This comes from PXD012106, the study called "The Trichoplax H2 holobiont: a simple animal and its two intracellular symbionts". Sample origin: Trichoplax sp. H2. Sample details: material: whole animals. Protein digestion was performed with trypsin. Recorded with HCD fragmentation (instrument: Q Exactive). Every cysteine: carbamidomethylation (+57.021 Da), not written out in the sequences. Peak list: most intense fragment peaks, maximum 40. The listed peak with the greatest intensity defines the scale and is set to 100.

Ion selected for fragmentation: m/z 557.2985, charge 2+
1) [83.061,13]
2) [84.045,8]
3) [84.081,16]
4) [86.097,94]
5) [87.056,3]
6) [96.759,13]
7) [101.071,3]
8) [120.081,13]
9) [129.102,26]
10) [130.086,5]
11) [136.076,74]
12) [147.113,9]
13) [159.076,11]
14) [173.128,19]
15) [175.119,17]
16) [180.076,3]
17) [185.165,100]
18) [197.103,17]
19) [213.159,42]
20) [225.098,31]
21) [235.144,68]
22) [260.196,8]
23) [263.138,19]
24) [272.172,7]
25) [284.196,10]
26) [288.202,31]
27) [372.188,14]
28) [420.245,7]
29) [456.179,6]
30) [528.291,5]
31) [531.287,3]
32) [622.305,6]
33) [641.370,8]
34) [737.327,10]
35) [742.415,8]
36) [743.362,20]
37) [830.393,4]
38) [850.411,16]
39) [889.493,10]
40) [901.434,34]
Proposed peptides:
  LVASPDQDIR, 99%
Mods: none
Elemental formula: C47H80N14O17
Calculated mass: 1112.5826 Da
Intensity explained: 48%
Bond coverage: 6 of 9
Precursor neutral mass: 1112.582 Da
Ion assignments:
ion	m/z
a2	185.165
imm(L/I)	86.097
b2	213.159
y8	901.434
y2	288.202
y6	743.362
y1	175.119
y6(2+)	372.188
int AS	159.076
b3	284.196
imm(Q-NH3)	84.045
y7	830.393
imm(Q)	101.071
y4	531.287
Further peaks fit a co-eluting peptide: YVLDSDSSVK [z=2] - y1 147.113, b2 263.138, y4 420.245, y6 622.305, y7 737.327, y8 850.411